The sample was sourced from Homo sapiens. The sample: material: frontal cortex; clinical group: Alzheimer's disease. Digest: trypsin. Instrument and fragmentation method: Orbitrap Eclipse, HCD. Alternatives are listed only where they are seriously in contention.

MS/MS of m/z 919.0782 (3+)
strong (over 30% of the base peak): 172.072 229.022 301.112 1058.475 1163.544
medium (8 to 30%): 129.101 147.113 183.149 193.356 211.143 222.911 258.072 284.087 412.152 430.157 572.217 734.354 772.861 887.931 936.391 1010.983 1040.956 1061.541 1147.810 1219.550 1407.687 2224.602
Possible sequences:
- NGEEPLPSEEEHC[Carbamidomethyl]SVVEVTEEEVK (90%)
PTMs: carbamidomethylation on C13
Matched intensity: 79%
Backbone bonds with an ion: 9 of 23
From protein: Calcium/calmodulin-dependent protein kinase kinase 1 (CAMKK1, Q8N5S9)
Protein positions: 412-435
Observed mass: 2754.213 Da
Order taken from the database: N1-G2, P5-L6, P7-E11, C13-V15, V16-V18, T19-V23
Peak assignments: y18++ = 1058.48, b3 = 301.11, y20++ = 1163.54, b2 = 172.07, y9 = 1061.54, y6 = 734.35, b4 = 430.16, y12 = 1407.69, internal PL-CO = 183.15, y21-NH3++ = 1219.55, internal PL = 211.14, b9-NH3 = 936.39, internal PSEEE = 572.22, y1 = 147.11, b4-H2O = 412.15, y13++ = 772.86, b3-NH3 = 284.09, y1-H2O = 129.10